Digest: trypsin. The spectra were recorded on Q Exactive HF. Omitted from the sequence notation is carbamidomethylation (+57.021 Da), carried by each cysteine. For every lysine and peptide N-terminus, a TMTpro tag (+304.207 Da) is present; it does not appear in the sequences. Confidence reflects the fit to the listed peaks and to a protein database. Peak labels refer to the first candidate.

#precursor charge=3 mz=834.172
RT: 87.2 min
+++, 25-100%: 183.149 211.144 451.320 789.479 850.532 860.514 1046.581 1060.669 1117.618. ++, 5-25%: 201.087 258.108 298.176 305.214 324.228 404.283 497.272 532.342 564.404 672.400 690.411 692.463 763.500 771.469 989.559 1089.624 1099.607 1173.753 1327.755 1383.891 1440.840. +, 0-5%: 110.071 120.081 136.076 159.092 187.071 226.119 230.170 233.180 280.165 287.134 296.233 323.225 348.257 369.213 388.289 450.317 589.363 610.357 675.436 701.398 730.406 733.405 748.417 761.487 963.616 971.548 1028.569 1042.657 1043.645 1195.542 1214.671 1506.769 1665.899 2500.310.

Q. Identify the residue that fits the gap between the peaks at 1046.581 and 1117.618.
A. The residue mass of alanine (A) is 71.037, which matches the gap of 71.037.

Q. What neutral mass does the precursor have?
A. It is 2499.494 Da, since (m/z − 1.00728) × 3 gives that value.

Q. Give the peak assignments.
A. 451.32 is y1 +K, 564.40 is y2 +L, 692.46 is y3 +Q, 763.50 is y4 +A, 850.53 is y5 +S, 963.62 is y6 +I, 1060.67 is y7 +P, 1173.75 is y8 +I, 1383.89 is y10 +PI, 404.28 is b1 +V, 532.34 is b2 +Q, 589.36 is b3 +G, 690.41 is b4 +T, 789.48 is b5 +V, 860.51 is b6 +A, 989.56 is b7 +E, 1046.58 is b8 +G, 1117.62 is b9 +A, 1214.67 is b10 +P, 1327.76 is b11 +I, 1440.84 is b12 +I, 675.44 is y3-17, 1042.66 is y7-18, 1043.65 is y7-17, 672.40 is b4-18, 771.47 is b5-18, 971.55 is b7-18, 1028.57 is b8-18, 1099.61 is b9-18, 761.49 is a5, 1089.62 is a9, 183.15 is internal-PI-28, 187.07 is internal-EG, 201.09 is internal-AE, 211.14 is internal-PI, 226.12 is internal-GAP, 258.11 is internal-AEG, 280.17 is internal-PIS-18, 287.13 is internal-QGT, 298.18 is internal-PIS, 324.23 is internal-PII, 369.21 is internal-PISA, 497.27 is internal-PISAQ, 610.36 is internal-PISAQL, 305.21 is whole tag

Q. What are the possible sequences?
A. VQGTVAEGAPIIPISAQLK
Reliability: 99%

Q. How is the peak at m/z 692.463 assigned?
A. What appears at m/z 692.463 is y3, namely the last 3 residues (QLK), charge 1+.

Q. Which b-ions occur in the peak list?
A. b1, b2, b3, b4, b5, b6, b7, b8, b9, b10, b11 and b12.